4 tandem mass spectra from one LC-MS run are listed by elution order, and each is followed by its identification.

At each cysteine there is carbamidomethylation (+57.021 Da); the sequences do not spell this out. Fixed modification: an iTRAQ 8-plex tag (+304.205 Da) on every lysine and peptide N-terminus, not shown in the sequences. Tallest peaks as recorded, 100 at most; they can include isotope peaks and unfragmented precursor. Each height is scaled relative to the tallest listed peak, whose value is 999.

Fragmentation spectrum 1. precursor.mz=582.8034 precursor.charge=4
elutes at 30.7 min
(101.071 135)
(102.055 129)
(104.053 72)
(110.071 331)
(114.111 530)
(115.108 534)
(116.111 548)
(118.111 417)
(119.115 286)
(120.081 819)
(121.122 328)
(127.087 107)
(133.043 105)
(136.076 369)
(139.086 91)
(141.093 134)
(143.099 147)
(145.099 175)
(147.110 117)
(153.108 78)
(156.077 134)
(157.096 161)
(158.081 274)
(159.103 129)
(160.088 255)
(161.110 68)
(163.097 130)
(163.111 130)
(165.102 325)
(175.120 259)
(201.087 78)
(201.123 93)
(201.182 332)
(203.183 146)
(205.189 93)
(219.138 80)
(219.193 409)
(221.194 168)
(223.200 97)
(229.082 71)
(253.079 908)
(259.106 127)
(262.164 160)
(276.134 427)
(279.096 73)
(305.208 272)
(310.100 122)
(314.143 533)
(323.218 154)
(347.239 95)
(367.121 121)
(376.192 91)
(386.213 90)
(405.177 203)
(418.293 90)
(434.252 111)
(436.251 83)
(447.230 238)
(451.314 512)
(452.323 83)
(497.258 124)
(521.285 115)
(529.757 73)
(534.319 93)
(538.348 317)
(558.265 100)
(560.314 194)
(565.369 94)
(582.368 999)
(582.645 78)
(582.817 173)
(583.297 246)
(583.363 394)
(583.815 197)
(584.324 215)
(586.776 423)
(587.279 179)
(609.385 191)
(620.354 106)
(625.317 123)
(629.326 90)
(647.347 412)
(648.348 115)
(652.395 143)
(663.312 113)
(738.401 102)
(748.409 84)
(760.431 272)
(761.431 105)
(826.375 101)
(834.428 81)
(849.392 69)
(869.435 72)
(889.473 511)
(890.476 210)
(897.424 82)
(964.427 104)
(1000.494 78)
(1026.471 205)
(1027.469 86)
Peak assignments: [(451.314, "y1 +K"), (565.369, "y2 +N"), (652.395, "y3 +S"), (529.757, "b7^2+"), (558.265, "b8^2+ +G"), (586.776, "b9^2+ +G"), (102.055, "immonium E"), (110.071, "immonium H"), (136.076, "immonium Y"), (114.111, "tag reporter"), (115.108, "tag reporter"), (116.111, "tag reporter"), (118.111, "tag reporter"), (119.115, "tag reporter"), (121.122, "tag reporter"), (587.279, "b9^2+ 13C")]
Possible identities:
1. GEHTEAEGGIYDISNK (prob. 90%)
Modified residues: only the fixed ones
Elemental formula: C86[13C]14H158N26[15N]2O35
Likely interfering peptide: ESVQQMIQHGQR (3+, m/z 582.31): y1 175.120, y4 497.258, b2 521.285, b3 620.354, y5 625.317, y6 738.401, b4 748.409, y7 869.435

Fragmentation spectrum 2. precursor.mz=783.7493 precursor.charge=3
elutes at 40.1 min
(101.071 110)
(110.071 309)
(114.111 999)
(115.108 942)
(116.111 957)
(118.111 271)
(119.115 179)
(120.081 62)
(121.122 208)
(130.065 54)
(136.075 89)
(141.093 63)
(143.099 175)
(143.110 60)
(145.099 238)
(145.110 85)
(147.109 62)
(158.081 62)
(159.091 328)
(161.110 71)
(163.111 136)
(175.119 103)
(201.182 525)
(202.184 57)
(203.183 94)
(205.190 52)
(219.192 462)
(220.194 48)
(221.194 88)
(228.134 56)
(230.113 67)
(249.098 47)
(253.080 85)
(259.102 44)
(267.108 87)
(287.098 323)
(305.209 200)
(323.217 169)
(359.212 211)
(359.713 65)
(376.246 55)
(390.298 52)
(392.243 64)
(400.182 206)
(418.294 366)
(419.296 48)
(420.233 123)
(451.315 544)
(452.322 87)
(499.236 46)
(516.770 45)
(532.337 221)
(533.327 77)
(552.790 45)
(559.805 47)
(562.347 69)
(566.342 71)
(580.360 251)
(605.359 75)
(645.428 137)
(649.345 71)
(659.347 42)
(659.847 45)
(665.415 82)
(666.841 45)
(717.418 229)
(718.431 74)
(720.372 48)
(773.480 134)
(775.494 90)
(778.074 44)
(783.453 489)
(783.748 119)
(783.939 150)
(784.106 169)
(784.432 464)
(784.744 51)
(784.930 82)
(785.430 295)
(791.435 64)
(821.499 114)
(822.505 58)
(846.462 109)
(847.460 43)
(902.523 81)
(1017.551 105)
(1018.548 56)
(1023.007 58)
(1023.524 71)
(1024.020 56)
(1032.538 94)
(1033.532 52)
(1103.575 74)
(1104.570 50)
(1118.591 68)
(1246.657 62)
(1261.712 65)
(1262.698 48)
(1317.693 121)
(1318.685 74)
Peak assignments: [(451.315, "y1 +K"), (580.360, "y2 +E"), (717.418, "y3 +H"), (359.212, "y3^2+"), (846.462, "y4 +E"), (1032.538, "y5 +W"), (516.770, "y5^2+"), (1103.575, "y6 +A"), (666.841, "y8^2+ +TQ"), (418.294, "b1 +I"), (532.337, "b2 +N"), (645.428, "b3 +L"), (773.480, "b4 +Q"), (902.523, "b5 +E"), (1017.551, "b6 +D"), (1118.591, "b7 +T"), (1246.657, "b8 +Q"), (1317.693, "b9 +A"), (562.347, "y2-H2O"), (390.298, "a1"), (778.074, "prec-NH3^3+"), (783.748, "prec^3+"), (101.071, "immonium Q"), (110.071, "immonium H"), (159.091, "immonium W"), (114.111, "tag reporter"), (115.108, "tag reporter"), (116.111, "tag reporter"), (118.111, "tag reporter"), (119.115, "tag reporter"), (121.122, "tag reporter"), (359.713, "y3^2+ 13C"), (419.296, "b1 13C"), (452.322, "y1 13C"), (847.460, "y4 13C"), (1018.548, "b6 13C"), (1033.532, "y5 13C"), (1104.570, "y6 13C"), (1318.685, "b9 13C")]
Possible identities:
1. INLQEDTQAWEHEK (prob. 99%)
Modified residues: only the fixed ones
Elemental formula: C89[13C]14H161N27[15N]2O33
Protein: BOS complex subunit NCLN (C7M84_007747, A0A423UAK7)

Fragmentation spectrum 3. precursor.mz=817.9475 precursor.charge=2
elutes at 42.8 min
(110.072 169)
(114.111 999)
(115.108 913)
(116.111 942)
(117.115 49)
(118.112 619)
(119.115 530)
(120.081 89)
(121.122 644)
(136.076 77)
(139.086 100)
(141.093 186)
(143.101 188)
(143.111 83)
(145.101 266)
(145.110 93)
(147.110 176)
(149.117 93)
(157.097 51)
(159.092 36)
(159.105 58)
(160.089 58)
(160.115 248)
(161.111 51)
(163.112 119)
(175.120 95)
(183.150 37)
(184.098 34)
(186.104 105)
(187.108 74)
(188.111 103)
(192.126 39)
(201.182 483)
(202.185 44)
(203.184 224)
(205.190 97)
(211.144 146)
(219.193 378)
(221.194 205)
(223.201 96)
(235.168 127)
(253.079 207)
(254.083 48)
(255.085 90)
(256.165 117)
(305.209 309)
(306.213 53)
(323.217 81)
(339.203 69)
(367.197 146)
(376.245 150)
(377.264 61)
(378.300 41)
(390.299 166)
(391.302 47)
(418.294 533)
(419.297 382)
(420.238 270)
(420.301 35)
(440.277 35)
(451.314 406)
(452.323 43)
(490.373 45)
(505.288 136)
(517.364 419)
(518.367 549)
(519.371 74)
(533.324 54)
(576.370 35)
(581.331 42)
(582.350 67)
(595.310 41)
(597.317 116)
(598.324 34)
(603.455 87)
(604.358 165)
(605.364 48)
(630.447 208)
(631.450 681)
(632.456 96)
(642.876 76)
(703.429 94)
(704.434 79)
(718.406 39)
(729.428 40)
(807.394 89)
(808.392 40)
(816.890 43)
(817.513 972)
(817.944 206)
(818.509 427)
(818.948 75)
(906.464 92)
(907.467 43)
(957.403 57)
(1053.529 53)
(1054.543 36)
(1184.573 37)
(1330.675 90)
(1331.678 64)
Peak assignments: [(451.314, "y1 +K"), (582.350, "y2 +M"), (729.428, "y3 +F"), (420.238, "b1 +D"), (533.324, "b2 +L"), (807.394, "b4 +CN"), (906.464, "b5 +V"), (1053.529, "b6 +F"), (1184.573, "b7 +M"), (817.944, "prec^2+"), (114.111, "tag reporter"), (115.108, "tag reporter"), (116.111, "tag reporter"), (117.115, "tag reporter"), (118.112, "tag reporter"), (119.115, "tag reporter"), (121.122, "tag reporter"), (808.392, "b4 13C"), (907.467, "b5 13C")]
Possible identities:
1. DLCNVFMK (prob. 90%)
Modified residues: only the fixed ones
Elemental formula: C58[13C]14H119N17[15N]2O19S2

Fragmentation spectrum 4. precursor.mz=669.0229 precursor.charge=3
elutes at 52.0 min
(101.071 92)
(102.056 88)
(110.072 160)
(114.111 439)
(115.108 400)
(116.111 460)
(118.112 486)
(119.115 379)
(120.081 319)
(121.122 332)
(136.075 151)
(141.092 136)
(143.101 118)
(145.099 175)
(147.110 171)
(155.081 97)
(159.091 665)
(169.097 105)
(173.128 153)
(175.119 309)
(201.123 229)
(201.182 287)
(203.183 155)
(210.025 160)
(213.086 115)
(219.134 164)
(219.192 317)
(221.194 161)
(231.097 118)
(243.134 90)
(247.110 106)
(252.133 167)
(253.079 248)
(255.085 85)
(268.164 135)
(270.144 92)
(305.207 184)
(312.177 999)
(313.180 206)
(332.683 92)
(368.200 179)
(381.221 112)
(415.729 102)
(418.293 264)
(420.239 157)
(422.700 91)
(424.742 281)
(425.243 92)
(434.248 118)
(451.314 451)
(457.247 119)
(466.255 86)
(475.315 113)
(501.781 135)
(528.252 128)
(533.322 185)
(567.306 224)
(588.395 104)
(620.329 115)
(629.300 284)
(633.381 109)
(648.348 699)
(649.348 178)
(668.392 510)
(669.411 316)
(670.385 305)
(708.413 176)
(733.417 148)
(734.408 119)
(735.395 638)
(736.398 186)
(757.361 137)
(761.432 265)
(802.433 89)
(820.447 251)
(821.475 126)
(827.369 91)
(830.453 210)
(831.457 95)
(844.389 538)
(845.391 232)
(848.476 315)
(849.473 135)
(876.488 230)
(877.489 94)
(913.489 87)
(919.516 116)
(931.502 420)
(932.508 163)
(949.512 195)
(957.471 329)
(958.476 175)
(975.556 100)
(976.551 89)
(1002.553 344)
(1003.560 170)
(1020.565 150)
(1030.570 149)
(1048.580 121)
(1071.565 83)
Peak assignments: [(175.119, "y1 +R"), (312.177, "y2 +H"), (528.252, "y4 +TD"), (629.300, "y5 +T"), (757.361, "y6 +Q"), (844.389, "y7 +S"), (422.700, "y7^2+"), (957.471, "y8 +L"), (418.293, "b1 +L"), (533.322, "b2 +D"), (648.348, "b3 +D"), (761.432, "b4 +L"), (848.476, "b5 +S"), (949.512, "b6 +T"), (1048.580, "b7 +V"), (827.369, "y7-NH3"), (830.453, "b5-H2O"), (931.502, "b6-H2O"), (1030.570, "b7-H2O"), (101.071, "immonium Q"), (110.072, "immonium H"), (114.111, "tag reporter"), (115.108, "tag reporter"), (116.111, "tag reporter"), (118.112, "tag reporter"), (119.115, "tag reporter"), (121.122, "tag reporter"), (313.180, "y2 13C"), (649.348, "b3 13C"), (831.457, "b5-H2O 13C"), (845.391, "y7 13C"), (849.473, "b5 13C"), (932.508, "b6-H2O 13C"), (958.476, "y8 13C")]
Possible identities:
1. LDDLSTVLSQTTDHR (prob. 99%)
Modified residues: only the fixed ones
Elemental formula: C77[13C]7H141N24[15N]O31

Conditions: Biological source: Penaeus vannamei. Sample details: material: hepatopancreas; treatment: white spot syndrome virus infection; time: 12 h post infection. Protein digestion was performed with trypsin. Run on Q Exactive HF.